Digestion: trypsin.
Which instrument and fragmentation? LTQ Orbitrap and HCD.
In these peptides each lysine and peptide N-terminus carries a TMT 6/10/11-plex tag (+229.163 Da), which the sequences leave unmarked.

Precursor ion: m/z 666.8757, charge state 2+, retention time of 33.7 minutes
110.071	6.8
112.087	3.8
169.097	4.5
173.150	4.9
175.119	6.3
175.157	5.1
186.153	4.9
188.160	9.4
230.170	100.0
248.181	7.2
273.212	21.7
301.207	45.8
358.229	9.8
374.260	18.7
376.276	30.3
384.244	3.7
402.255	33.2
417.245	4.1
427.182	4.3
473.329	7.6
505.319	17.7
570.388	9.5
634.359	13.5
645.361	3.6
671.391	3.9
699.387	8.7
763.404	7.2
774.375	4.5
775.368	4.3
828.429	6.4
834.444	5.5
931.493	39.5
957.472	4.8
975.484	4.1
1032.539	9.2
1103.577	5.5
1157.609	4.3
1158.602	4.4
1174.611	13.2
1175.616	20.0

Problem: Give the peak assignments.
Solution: int PA 169.097 | cleaved tag 230.170 | a1 273.212 | b1 301.207 | a2 374.260 | y1 376.276 | b2-H2O 384.244 | b2 402.255 | int PAEE 427.182 | y2 505.319 | y3 634.359 | a5 671.391 | b5 699.387 | y4 763.404 | b6 828.429 | y5 834.444 | y6 931.493 | b7 957.472 | y7 1032.539

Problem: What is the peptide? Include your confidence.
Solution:
- ATPAEEEK (confidence 99%)